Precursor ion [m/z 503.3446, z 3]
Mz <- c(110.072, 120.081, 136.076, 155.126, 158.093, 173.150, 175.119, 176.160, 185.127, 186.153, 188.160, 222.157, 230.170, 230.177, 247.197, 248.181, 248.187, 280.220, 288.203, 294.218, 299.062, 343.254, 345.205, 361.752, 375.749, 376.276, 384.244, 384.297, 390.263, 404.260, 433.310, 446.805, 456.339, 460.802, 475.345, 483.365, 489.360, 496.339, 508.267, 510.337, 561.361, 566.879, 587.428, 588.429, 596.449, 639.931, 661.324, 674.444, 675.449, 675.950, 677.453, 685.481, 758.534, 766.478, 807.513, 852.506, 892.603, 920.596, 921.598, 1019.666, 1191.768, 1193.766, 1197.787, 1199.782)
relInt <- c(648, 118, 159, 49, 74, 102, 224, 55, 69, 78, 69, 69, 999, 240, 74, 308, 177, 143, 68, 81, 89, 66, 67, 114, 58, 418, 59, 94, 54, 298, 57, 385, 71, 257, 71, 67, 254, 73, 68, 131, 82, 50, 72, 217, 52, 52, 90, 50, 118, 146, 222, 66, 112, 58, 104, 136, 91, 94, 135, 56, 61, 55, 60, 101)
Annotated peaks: {"376.276": "y1", "489.360": "y2", "588.429": "y3", "758.534": "y5", "921.598": "y6", "587.428": "b1", "294.218": "b1^2", "375.749": "b2^2", "807.513": "b3", "404.260": "b3^2", "920.596": "b4", "460.802": "b4^2", "1019.666": "b5", "510.337": "b5^2", "566.879": "b6^2", "892.603": "a4", "136.076": "imm(Y)", "230.170": "whole tag"}
Best match: [TMT6plex]-K[TMT6plex]YGIVLK[TMT6plex]
Conf.: 99%
Molecular formula: C64[13C]12H129N12[15N]3O15 | Precursor mass error: +0.9 ppm | Intensity explained: 41% | Backbone bonds with an ion: 6 of 6 | Observed mass: 1507.012 Da

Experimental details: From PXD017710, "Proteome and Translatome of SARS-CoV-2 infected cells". Species of origin: Homo sapiens. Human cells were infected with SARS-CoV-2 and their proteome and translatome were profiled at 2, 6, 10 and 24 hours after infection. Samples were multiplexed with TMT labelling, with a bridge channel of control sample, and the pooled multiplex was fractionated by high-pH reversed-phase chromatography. Recorded for this sample: run type: fraction series; material: cells; fraction: 8. The sample was digested using trypsin. Data were collected with HCD fragmentation on Q Exactive HF.